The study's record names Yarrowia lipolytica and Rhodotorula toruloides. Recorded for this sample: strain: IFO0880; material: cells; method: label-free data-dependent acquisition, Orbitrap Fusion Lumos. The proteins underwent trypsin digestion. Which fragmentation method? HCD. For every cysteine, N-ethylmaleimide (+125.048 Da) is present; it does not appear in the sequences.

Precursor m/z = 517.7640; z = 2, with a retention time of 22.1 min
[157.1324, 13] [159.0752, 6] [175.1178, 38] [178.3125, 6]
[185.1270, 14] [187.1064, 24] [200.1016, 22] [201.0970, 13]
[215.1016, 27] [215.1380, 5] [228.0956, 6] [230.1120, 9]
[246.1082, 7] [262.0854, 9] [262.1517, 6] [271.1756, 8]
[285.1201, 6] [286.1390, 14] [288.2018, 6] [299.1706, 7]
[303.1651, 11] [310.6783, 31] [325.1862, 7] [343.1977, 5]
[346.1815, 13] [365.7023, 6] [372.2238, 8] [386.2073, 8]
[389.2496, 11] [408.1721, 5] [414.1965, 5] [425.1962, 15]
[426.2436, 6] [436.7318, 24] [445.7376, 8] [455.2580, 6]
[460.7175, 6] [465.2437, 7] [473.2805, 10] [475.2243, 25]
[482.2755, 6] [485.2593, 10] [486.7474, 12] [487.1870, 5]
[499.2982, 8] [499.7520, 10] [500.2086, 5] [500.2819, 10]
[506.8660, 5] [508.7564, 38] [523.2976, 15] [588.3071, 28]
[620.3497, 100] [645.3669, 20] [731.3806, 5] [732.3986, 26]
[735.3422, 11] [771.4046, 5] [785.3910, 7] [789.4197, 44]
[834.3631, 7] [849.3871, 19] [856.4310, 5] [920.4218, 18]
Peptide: SGTGSQGATIR [99%]
Modified residues: none
Precursor error: -1.7 ppm
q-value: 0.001
Termini: one end was not made by the enzyme
Order not shown by the fragments: S1-G2, Q6-A8
Fragment matches:
[157.1324, 13](n/a) [159.0752, 6](n/a) [175.1178, 38](y1) [178.3125, 6](n/a)
[185.1270, 14](n/a) [187.1064, 24](n/a) [200.1016, 22](n/a) [201.0970, 13](n/a)
[215.1016, 27](n/a) [215.1380, 5](n/a) [228.0956, 6](b3-H2O) [230.1120, 9](int. GAT)
[246.1082, 7](b3) [262.0854, 9](n/a) [262.1517, 6](n/a) [271.1756, 8](y2-NH3)
[285.1201, 6](b4-H2O) [286.1390, 14](n/a) [288.2018, 6](y2) [299.1706, 7](n/a)
[303.1651, 11](n/a) [310.6783, 31](n/a) [325.1862, 7](n/a) [343.1977, 5](int. GATI)
[346.1815, 13](n/a) [365.7023, 6](n/a) [372.2238, 8](y3-NH3) [386.2073, 8](y8-H2O^2)
[389.2496, 11](y3) [408.1721, 5](n/a) [414.1965, 5](n/a) [425.1962, 15](n/a)
[426.2436, 6](n/a) [436.7318, 24](y9-H2O^2) [445.7376, 8](y9^2) [455.2580, 6](n/a)
[460.7175, 6](n/a) [465.2437, 7](y10-H2O^2) [473.2805, 10](n/a) [475.2243, 25](n/a)
[482.2755, 6](n/a) [485.2593, 10](n/a) [486.7474, 12](n/a) [487.1870, 5](n/a)
[499.2982, 8](y5-H2O) [499.7520, 10](n/a) [500.2086, 5](b6-H2O) [500.2819, 10](y5-NH3)
[506.8660, 5](n/a) [508.7564, 38](precursor-H2O^2) [523.2976, 15](n/a) [588.3071, 28](n/a)
[620.3497, 100](n/a) [645.3669, 20](y6) [731.3806, 5](n/a) [732.3986, 26](y7)
[735.3422, 11](n/a) [771.4046, 5](y8-H2O) [785.3910, 7](n/a) [789.4197, 44](y8)
[834.3631, 7](n/a) [849.3871, 19](n/a) [856.4310, 5](n/a) [920.4218, 18](n/a)